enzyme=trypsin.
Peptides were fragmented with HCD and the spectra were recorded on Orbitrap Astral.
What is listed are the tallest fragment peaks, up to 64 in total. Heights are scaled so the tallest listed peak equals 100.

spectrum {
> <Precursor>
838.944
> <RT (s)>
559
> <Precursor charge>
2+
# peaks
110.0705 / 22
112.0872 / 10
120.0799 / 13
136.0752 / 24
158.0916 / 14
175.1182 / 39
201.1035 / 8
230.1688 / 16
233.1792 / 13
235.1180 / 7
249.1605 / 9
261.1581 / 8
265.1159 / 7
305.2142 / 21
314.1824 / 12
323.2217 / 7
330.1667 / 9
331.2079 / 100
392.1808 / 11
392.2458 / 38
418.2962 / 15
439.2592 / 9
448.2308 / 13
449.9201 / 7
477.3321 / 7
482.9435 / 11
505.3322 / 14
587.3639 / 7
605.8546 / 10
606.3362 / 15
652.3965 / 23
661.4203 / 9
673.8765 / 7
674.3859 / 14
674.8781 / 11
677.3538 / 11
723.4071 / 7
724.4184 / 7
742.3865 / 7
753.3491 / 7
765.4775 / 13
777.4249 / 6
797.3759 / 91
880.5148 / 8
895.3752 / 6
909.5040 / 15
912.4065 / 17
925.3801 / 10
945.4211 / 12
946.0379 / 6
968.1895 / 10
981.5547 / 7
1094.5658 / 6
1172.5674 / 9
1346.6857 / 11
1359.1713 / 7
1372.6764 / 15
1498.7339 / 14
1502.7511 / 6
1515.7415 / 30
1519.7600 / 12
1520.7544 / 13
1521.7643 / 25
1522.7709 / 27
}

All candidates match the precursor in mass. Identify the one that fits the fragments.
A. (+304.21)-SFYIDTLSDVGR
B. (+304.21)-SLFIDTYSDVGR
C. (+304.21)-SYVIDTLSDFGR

Candidate B, (+304.21)-SLFIDTYSDVGR.

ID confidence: confident
Fragment ions:
mz,ion
175.1182,y1
331.2079,y3
797.3759,y7
912.4065,y8
1172.5674,y10
392.2458,b1
505.3322,b2
652.3965,b3
765.4775,b4
880.5148,b5
981.5547,b6
1346.6857,b9
1502.7511,b11
158.0916,y1-NH3
314.1824,y3-NH3
895.3752,y8-NH3
477.3321,a2
261.1581,int LF
265.1159,int TY
330.1667,int IDT
112.0872,imm(R-NH3)
120.0799,imm(F)
136.0752,imm(Y)
305.2142,intact tag